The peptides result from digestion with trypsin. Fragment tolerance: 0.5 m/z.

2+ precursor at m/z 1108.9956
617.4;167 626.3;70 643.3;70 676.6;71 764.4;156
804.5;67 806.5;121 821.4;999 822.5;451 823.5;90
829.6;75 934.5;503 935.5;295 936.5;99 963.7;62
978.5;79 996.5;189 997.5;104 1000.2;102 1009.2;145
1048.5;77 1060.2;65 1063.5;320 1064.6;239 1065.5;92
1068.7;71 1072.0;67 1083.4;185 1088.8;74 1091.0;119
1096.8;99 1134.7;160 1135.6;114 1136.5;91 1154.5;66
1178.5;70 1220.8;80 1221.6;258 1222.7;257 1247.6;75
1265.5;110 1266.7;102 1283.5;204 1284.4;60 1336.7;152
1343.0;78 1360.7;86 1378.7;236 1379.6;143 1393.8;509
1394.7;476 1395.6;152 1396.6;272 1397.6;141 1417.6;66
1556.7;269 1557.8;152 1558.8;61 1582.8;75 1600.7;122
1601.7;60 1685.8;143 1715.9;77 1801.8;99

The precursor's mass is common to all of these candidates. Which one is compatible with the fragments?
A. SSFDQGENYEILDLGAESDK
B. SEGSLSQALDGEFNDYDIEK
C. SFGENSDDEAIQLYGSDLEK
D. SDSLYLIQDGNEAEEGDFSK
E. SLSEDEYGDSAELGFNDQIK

The answer is SLSEDEYGDSAELGFNDQIK, option E. Match counts for b and y ions: 3 for A, 2 for B, 2 for C, 1 for D and 19 for E.

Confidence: near certain
Peaks accounted for:
- y5, 617.4
- b6-H2O, 643.3
- y6, 764.4
- y7-NH3, 804.5
- b7-H2O, 806.5
- y7, 821.4
- y7 iso1, 822.5
- y8, 934.5
- y8 iso1, 935.5
- b9-H2O, 978.5
- b9, 996.5
- b9 iso1, 997.5
- y18²⁺, 1009.2
- y9, 1063.5
- y9 iso1, 1064.6
- b10, 1083.4
- y10, 1134.7
- y10 iso1, 1135.6
- b11, 1154.5
- y11, 1221.6
- b12-H2O, 1265.5
- b12, 1283.5
- b12 iso1, 1284.4
- y12, 1336.7
- y13, 1393.8
- y13 iso1, 1394.7
- b13, 1396.6
- b13 iso1, 1397.6
- y14, 1556.7
- y14 iso1, 1557.8
- b15-H2O, 1582.8
- b15, 1600.7
- b15 iso1, 1601.7
- y15, 1685.8